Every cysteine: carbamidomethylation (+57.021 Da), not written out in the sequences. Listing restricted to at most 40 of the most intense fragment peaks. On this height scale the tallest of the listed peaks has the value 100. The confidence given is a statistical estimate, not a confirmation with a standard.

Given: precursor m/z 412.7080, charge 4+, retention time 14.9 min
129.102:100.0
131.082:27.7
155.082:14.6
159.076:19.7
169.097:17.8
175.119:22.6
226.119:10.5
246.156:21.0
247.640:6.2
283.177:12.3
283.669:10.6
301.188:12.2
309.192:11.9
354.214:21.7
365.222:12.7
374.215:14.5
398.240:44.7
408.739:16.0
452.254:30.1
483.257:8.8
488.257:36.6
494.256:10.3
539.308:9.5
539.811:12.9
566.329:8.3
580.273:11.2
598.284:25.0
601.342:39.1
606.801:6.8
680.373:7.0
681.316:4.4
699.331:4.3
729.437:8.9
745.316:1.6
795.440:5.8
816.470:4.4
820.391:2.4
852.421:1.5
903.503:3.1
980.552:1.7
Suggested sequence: KGPAEDM(ox)SSKLNQAR (prob. 99%)
Theoretical neutral mass: 1646.8046 Da; Taxon: Homo sapiens; Measured neutral mass: 1646.803 Da; Residues whose order the peaks leave open: K1-P3
Peak assignments:
mz,ion
175.119,y1
246.156,y2
374.215,y3
488.257,y4
601.342,y5
729.437,y6
365.222,y6++
816.470,y7
408.739,y7++
903.503,y8
452.254,y8++
283.177,b3
354.214,b4
483.257,b5
598.284,b6
745.316,b7
169.097,b2-NH3
580.273,b6-H2O
681.316,b7-CH4SO
155.082,internal GP
226.119,internal GPA

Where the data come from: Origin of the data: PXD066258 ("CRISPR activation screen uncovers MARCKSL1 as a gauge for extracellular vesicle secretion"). Taxon: Homo sapiens. Protein digestion was performed with trypsin. Fragmentation method: HCD.